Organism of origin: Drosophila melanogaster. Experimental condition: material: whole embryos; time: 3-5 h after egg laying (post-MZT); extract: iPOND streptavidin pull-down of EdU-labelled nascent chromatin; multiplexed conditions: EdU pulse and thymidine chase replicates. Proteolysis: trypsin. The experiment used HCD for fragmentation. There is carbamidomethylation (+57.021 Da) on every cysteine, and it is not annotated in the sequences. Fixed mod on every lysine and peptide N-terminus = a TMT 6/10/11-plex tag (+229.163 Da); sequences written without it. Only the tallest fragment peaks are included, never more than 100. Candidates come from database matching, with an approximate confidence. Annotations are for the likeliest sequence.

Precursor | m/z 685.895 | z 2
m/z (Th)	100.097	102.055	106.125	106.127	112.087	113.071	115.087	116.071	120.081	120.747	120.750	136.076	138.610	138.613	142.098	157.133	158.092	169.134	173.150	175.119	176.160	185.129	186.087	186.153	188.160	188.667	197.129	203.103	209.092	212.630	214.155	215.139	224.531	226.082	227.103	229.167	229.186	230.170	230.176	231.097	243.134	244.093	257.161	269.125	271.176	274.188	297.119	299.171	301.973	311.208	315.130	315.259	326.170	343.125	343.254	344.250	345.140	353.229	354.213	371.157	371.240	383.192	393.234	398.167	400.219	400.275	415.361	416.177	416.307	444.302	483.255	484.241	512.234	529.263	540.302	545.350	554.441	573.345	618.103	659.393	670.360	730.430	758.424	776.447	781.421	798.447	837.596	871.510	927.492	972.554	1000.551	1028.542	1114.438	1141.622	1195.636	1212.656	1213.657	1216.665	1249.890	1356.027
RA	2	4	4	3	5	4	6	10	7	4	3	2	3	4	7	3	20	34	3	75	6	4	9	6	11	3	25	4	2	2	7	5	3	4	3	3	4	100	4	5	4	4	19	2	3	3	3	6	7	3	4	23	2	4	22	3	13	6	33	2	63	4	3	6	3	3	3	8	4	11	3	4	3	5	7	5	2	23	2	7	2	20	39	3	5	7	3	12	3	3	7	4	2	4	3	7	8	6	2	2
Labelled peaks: 102.055 -> immonium E, 112.087 -> immonium R-NH3, 157.133 -> int. AL-CO, 158.092 -> y1-NH3, 169.134 -> int. PV-CO, 175.119 -> y1, 185.129 -> int. AL, 186.087 -> int. NA, 197.129 -> int. PV, 203.103 -> int. TE-CO, 209.092 -> int. EP-H2O, 215.139 -> int. LE-CO, 226.082 -> int. EN-H2O, 227.103 -> int. EP, 230.170 -> intact tag, 231.097 -> int. TE, 243.134 -> int. LE, 244.093 -> int. EN, 257.161 -> y2-NH3, 274.188 -> y2, 297.119 -> int. ENA-H2O, 299.171 -> int. NAL, 315.130 -> int. ENA, 315.259 -> a1, 326.170 -> int. EPV, 343.254 -> b1, 345.140 -> int. TEN, 353.229 -> y3-H2O, 354.213 -> y3-NH3, 371.240 -> y3, 416.177 -> int. TENA, 416.307 -> a2, 444.302 -> b2, 483.255 -> y4-NH3, 545.350 -> a3, 573.345 -> b3, 670.360 -> b4-NH3, 730.430 -> a5, 758.424 -> b5, 781.421 -> y7-NH3, 798.447 -> y7, 871.510 -> b6, 927.492 -> y8, 972.554 -> a7, 1000.551 -> b7, 1028.542 -> y9
Top candidate: LTENALEPVR
Confidence in the match: confident, 99%
Next best: none found
Explained intensity: 74%
Bonds covered: 8 of 9
Source protein: Deoxyuridine 5'-triphosphate nucleotidohydrolase (dUTPase, Q9V3I1)
Position in protein: 27-36
Residues whose order the peaks leave open: N4-A5